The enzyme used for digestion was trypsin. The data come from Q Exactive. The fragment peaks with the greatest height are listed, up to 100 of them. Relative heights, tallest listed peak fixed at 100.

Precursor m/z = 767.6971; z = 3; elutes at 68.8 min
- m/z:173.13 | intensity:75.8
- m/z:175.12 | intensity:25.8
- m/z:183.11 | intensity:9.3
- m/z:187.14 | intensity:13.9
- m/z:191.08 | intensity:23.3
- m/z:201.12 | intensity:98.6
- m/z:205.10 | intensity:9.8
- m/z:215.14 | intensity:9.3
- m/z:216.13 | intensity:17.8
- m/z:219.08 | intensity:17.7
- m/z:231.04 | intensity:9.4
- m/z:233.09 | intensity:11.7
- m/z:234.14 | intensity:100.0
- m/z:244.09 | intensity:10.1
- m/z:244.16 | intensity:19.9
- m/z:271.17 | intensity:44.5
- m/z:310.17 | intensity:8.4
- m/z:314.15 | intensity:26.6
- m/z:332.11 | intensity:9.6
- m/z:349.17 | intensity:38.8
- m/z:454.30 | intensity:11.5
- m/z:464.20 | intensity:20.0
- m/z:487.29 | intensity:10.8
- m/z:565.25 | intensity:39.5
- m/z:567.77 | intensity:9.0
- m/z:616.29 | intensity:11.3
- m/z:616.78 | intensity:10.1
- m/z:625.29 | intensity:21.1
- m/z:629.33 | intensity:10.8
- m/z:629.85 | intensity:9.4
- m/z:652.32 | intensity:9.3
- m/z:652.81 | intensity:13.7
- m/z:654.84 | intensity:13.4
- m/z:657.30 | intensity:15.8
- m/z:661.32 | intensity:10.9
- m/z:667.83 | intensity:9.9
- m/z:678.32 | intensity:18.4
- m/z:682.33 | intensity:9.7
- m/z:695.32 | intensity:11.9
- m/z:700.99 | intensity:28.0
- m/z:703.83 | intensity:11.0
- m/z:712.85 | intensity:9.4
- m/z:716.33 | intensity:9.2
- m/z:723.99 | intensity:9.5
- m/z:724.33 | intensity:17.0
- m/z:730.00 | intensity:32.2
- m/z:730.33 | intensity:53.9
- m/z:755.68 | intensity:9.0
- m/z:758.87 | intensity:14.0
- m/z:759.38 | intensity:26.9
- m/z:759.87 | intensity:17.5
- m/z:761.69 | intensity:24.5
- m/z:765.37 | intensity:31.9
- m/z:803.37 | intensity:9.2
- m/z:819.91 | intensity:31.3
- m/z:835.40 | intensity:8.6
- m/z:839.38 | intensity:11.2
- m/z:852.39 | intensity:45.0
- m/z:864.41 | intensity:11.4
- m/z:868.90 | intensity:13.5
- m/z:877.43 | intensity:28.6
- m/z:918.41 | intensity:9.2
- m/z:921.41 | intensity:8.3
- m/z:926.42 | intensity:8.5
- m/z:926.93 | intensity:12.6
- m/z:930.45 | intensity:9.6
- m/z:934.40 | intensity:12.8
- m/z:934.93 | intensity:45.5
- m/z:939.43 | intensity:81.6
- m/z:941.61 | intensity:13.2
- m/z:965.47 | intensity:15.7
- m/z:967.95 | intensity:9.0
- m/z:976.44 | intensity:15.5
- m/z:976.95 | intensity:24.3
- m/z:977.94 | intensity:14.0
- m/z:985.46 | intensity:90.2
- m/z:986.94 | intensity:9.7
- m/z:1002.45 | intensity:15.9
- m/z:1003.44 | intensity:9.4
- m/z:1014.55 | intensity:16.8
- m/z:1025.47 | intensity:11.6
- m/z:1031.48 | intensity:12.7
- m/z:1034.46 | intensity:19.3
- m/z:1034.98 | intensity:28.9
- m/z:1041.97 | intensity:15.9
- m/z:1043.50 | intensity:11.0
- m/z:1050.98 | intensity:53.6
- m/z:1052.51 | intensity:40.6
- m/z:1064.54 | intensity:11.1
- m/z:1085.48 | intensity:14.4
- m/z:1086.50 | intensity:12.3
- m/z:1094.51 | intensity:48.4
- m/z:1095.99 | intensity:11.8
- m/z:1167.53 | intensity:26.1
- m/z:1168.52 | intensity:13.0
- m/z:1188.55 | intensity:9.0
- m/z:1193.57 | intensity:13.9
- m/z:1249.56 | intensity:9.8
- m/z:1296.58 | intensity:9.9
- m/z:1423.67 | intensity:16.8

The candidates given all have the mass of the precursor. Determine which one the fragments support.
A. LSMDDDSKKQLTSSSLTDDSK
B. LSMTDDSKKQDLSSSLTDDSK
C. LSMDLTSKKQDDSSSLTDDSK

Option B. A count of matched b and y ions gives 13 for A, 22 for B and 14 for C.

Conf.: very high
Assigned peaks: a2 = 173.13 | b2-18 = 183.11 | internal LT-28 = 187.14 | internal SM-28 = 191.08 | b2 = 201.12 | internal MT-28 = 205.10 | internal LT = 215.14 | y2-18 = 216.13 | internal SM = 219.08 | internal MT = 233.09 | y2 = 234.14 | internal QD = 244.09 | b3-18 = 314.15 | internal TDD = 332.11 | y3 = 349.17 | y4 = 464.20 | y5 = 565.25 | b10^2 = 567.77 | b11-18^2 = 616.29 | b11-17^2 = 616.78 | b11^2 = 625.29 | y18^3 = 657.30 | y19^3 = 700.99 | y13-17^2 = 703.83 | b13-18^2 = 716.33 | y20^3 = 730.00 | y20^3 iso1 = 730.33 | precursor-18^3 = 761.69 | y7 = 765.37 | b15-18^2 = 803.37 | y15^2 = 819.91 | y8 = 852.39 | y16-17^2 = 868.90 | y16^2 = 877.43 | y9-18 = 921.41 | y17-17^2 = 926.42 | y17^2 = 934.93 | y9 = 939.43 | b18-18^2 = 967.95 | y18-18^2 = 976.44 | b18^2 = 976.95 | y18^2 = 985.46 | b19-18^2 = 1025.47 | b19^2 = 1034.46 | y19-18^2 = 1041.97 | y19^2 = 1050.98 | y10 = 1052.51 | y20-18^2 = 1085.48 | y20^2 = 1094.51 | y11 = 1167.53 | b11 = 1249.56 | y13 = 1423.67